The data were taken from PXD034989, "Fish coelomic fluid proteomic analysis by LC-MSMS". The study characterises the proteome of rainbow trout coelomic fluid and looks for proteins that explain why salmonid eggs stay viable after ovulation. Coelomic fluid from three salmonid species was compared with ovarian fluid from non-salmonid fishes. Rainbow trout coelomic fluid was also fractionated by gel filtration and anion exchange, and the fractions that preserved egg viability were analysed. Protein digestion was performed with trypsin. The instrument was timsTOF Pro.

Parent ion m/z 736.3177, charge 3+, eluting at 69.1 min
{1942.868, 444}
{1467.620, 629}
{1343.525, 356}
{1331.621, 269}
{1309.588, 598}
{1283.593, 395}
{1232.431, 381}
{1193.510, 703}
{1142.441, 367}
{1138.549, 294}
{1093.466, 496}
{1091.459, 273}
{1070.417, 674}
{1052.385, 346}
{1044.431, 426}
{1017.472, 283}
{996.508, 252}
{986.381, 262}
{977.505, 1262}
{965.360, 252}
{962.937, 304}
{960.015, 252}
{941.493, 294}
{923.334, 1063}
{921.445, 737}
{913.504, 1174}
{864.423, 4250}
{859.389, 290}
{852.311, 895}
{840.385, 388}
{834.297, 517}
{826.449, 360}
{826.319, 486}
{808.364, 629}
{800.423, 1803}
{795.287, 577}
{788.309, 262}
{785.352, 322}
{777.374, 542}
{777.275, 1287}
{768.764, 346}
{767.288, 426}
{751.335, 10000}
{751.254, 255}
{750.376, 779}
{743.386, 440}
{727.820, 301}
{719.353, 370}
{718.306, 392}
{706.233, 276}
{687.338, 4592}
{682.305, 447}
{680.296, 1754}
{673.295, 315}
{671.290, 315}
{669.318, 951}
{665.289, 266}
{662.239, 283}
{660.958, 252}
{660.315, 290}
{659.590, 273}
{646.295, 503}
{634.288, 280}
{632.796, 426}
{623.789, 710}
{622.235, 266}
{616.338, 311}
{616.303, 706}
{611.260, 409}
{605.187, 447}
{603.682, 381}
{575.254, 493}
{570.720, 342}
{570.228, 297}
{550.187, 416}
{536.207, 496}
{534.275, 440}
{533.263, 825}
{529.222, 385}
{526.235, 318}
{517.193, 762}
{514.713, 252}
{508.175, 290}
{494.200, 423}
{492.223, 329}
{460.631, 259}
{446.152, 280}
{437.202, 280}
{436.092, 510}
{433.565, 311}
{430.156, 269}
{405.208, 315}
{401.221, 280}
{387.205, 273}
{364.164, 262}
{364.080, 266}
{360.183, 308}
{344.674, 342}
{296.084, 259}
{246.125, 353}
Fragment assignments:
| m/z | ion |
|---|---|
| 751.335 | y6 |
| 687.338 | y6-CH4SO |
| 864.423 | y7 |
| 800.423 | y7-CH4SO |
| 680.296 | y5 |
| 977.505 | y8 |
| 913.504 | y8-CH4SO |
| 923.334 | b10 |
| 669.318 | y11-H2O++ |
| 852.311 | b9 |
| 533.263 | y4 |
| 517.193 | b6 |
| 616.303 | y5-CH4SO |
| 1070.417 | b11 |
| 834.297 | b9-H2O |
| 534.275 | internal-FC[Carbamidomethyl]LI |
| 1343.525 | b13 |
| 1052.385 | b11-H2O |
| 492.223 | internal-AFC[Carbamidomethyl]L |
| 405.208 | y3 |
| 446.152 | b5 |
| 634.288 | y10-NH3++ |
| 387.205 | y3-H2O |
| 788.309 | b9-CH4SO |
| 751.254 | b8 |
Suggested sequence: GADSDASM[Oxidation]TAFC[Carbamidomethyl]LIAM[Oxidation]QETR
ID confidence: confident
Modified residues: oxidation on M8, carbamidomethylation on C12 and oxidation on M16
Formula: C88H143N25O35S3
Calculated mass: 2205.9341 Da
Precursor error: -1.3 ppm
Cleavages seen: 12 of 19
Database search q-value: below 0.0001
Protein match: Complement C3-like (LOC116042833, A0A8C9WYS2)
Observed mass: 2205.931 Da
Probable co-eluting peptide: C[Carbamidomethyl]C[Carbamidomethyl]DLLDKWTVC[Carbamidomethyl] [z=2] - b3 436.092, y6 808.364, y7 921.445, b8 1091.459, y10 1309.588